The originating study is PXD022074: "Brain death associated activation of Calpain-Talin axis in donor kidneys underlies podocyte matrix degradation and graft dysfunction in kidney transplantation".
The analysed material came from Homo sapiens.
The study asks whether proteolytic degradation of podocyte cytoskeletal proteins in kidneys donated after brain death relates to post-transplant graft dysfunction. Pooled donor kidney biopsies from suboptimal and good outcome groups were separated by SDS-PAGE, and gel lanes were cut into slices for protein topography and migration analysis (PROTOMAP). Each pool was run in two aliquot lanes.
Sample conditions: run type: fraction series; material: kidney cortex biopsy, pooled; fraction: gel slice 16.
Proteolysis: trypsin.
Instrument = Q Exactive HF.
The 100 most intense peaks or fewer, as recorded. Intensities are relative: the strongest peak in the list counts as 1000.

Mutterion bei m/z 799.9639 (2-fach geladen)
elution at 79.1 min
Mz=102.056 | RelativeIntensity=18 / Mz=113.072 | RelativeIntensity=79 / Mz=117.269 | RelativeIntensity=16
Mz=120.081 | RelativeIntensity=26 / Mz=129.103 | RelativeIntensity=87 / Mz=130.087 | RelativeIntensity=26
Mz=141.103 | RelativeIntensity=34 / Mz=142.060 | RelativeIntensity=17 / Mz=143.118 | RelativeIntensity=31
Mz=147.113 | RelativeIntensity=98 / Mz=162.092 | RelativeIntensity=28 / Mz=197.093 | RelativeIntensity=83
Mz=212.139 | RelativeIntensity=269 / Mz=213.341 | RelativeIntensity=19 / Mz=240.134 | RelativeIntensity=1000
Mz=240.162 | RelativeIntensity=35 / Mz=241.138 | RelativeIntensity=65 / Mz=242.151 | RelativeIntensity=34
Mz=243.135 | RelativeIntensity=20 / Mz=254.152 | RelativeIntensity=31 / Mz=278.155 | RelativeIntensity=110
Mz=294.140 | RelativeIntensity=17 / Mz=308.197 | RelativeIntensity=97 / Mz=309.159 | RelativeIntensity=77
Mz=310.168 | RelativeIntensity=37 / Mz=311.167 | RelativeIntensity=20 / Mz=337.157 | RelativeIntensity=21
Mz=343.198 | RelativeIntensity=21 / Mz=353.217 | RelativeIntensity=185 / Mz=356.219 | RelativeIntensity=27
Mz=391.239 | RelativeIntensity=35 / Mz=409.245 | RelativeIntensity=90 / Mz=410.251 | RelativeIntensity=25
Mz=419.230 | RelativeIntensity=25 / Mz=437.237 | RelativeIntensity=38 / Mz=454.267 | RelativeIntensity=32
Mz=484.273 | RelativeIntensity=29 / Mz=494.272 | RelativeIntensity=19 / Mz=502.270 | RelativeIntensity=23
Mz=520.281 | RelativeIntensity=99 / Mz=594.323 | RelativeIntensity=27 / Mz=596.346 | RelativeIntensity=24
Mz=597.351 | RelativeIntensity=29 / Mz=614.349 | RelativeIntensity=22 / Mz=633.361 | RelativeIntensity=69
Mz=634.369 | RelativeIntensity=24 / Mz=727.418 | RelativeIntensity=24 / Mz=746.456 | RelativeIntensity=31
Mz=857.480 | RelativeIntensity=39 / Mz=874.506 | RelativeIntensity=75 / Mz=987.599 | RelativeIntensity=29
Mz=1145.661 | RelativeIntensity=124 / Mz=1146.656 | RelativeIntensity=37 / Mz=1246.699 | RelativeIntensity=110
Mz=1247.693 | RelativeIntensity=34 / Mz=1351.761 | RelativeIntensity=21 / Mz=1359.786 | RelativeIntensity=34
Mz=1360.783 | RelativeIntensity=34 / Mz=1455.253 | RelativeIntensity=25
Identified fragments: 102.056 -> imm(E); 129.103 -> y1-18; 130.087 -> y1-17; 147.113 -> y1; 212.139 -> a2; 240.134 -> b2; 241.138 -> b2 iso1; 242.151 -> internal IQ; 243.135 -> internal LE; 278.155 -> y2; 343.198 -> internal TIQ; 353.217 -> b3; 356.219 -> internal LLE; 391.239 -> y3; 437.237 -> b4-17; 454.267 -> b4; 502.270 -> y4-18; 520.281 -> y4; 594.323 -> b6-18; 633.361 -> y5; 634.369 -> y5 iso1; 746.456 -> y6; 857.480 -> y7-17; 874.506 -> y7; 987.599 -> y8; 1145.661 -> y10; 1146.656 -> y10 iso1; 1246.699 -> y11; 1247.693 -> y11 iso1; 1359.786 -> y12; 1360.783 -> y12 iso1
Best match: (+26)-VNLTGTIQLLEIMK
Confidence in the match: 85%
Not ruled out: none of these (confidence 15%)
Calculated mass: 1597.9113 Da; Precursor mass error: +1.2 ppm; Share of listed intensity explained: 74%; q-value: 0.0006; Protein match: UDP-glucose 4-epimerase (GALE, Q14376); Position in protein: 107-120; Protein's organism: Homo sapiens; Observed mass: 1597.913 Da; Order not shown by the fragments: V1-N2, G5-T6